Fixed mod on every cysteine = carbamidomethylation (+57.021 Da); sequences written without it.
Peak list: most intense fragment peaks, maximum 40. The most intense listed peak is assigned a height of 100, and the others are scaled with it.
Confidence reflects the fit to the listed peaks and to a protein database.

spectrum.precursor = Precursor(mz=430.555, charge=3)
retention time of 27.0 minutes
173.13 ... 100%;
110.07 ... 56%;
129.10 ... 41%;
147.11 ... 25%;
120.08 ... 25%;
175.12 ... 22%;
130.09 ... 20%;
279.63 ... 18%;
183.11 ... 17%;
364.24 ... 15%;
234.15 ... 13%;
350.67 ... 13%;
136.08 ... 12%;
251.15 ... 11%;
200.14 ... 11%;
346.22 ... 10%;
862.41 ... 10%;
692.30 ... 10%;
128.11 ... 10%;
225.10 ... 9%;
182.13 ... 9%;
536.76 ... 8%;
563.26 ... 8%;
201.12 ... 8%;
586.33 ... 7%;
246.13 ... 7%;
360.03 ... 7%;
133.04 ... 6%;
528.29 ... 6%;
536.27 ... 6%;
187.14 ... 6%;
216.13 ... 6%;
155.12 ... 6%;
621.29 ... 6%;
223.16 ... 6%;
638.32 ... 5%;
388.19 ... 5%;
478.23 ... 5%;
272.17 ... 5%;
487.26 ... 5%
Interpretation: SIQVSHQEFSK [firm]
Chemical formula: C56H88N16O19; Precursor neutral mass: 1288.643 Da; Residues the ladder does not order: S1-I2, Q3-V4, Q7-F9
Peak identities: 147.11 is y1; 234.15 is y2; 638.32 is y5; 388.19 is y6(2+); 862.41 is y7; 201.12 is b2; 129.10 is y1-H2O; 130.09 is y1-NH3; 216.13 is y2-H2O; 621.29 is y5-NH3; 536.27 is y9-H2O(2+); 536.76 is y9-NH3(2+); 183.11 is b2-H2O; 173.13 is a2; 225.10 is internal-SH; 110.07 is H immonium; 120.08 is F immonium

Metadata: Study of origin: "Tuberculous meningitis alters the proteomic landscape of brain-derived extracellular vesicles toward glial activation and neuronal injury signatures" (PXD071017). Sample species: Oryctolagus cuniculus. The sample: material: brain-derived extracellular vesicles. Digest: trypsin. Measurements were performed with Orbitrap Exploris 240 as the instrument.